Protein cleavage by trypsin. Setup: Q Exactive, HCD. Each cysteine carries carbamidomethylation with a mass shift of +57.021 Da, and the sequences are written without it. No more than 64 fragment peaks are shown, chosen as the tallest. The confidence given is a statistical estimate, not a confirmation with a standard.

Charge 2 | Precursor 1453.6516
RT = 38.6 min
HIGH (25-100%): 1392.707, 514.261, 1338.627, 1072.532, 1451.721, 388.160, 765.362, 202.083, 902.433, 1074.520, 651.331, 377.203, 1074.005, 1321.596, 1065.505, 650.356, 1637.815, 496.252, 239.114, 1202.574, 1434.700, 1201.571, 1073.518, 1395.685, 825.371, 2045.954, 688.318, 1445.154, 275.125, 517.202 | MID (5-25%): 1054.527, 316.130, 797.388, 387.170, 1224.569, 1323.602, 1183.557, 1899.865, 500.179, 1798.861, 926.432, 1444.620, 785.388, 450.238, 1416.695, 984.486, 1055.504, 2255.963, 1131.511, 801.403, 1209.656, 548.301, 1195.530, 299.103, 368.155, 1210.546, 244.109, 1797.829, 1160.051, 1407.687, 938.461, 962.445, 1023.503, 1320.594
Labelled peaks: 202.083 -> b2, 239.114 -> int. HT, 275.125 -> int. HH, 316.130 -> int. WE, 368.155 -> int. HTE, 377.203 -> y3, 388.160 -> b3, 496.252 -> y4-H2O, 500.179 -> b4-NH3, 514.261 -> y4, 517.202 -> b4, 651.331 -> y5, 765.362 -> y6, 902.433 -> y7, 1023.503 -> y17^2, 1054.527 -> y9-H2O, 1055.504 -> y9-NH3, 1065.505 -> y18-NH3^2, 1072.532 -> y9, 1074.005 -> y18^2, 1131.511 -> y19^2, 1160.051 -> y20^2, 1183.557 -> y10-H2O, 1195.530 -> y21^2, 1201.571 -> y10, 1202.574 -> y10 iso1, 1320.594 -> y11-H2O, 1321.596 -> y11-NH3, 1338.627 -> y11, 1434.700 -> y12-NH3, 1444.620 -> precursor-H2O^2, 1445.154 -> precursor-NH3^2, 1451.721 -> y12, 1637.815 -> y14, 1797.829 -> y15, 2045.954 -> y17, 2255.963 -> b20
Best match: SNWEAGN[+0.9840]TFTCSVLHEGLHNHHTEK
Match probability: 0.95
Calculated monoisotopic mass: 2905.2838 Da
Mass error: +1.7 ppm
Cleavages seen: 18 of 24
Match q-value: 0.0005
Neutral mass: 2905.289 Da
Order not shown by the fragments: S1-N2, F9-T10, S12-V13, G17-L18, T23-K25